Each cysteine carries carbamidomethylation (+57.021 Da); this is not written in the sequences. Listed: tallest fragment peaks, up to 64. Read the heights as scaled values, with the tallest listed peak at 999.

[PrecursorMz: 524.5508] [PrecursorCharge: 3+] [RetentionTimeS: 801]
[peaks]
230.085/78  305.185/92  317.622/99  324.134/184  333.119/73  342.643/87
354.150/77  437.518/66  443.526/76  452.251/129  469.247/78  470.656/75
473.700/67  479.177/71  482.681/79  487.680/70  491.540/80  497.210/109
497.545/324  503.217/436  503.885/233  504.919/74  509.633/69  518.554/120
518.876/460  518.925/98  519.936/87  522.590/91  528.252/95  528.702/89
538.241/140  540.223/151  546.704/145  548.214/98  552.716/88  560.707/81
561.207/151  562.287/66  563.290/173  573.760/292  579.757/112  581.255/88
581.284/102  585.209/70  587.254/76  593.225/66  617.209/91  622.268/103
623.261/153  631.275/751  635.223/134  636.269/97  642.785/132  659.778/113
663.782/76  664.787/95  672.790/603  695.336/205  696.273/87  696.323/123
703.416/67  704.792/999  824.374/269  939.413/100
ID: YM[Oxidation]DAHNENEFASK 99%
Modifications: oxidation on M2
Share of listed intensity explained: 52%
Bond coverage: 10 of 12
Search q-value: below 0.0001
Protein match: Leucine--tRNA ligase (leuS, A0AAC9GJC2)
Location: 587-599
Residues the ladder does not order: A11-K13
Labelled peaks: 704.792 -> y12++ | 631.275 -> y11++ | 672.790 -> y12-CH4SO++ | 518.876 -> precursor-NH3+++ | 503.217 -> precursor-CH4SO+++ | 573.760 -> y10++ | 824.374 -> y7 | 695.336 -> y6 | 563.290 -> y5-H2O | 538.241 -> y9++ | 452.251 -> y4 | 518.554 -> precursor-H2O+++ | 622.268 -> y11-H2O++ | 581.284 -> y5 | 317.622 -> b5++ | 305.185 -> y3 | 696.273 -> y12-NH3++ | 560.707 -> b9++

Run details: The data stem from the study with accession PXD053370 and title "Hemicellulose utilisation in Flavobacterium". Organism: Flavobacterium sp. F52. Experimental condition: strain: DSM2064 (UW101); material: whole cells; medium: minimal A medium with glucose. Protease for the digest: trypsin. Measured on Orbitrap Fusion.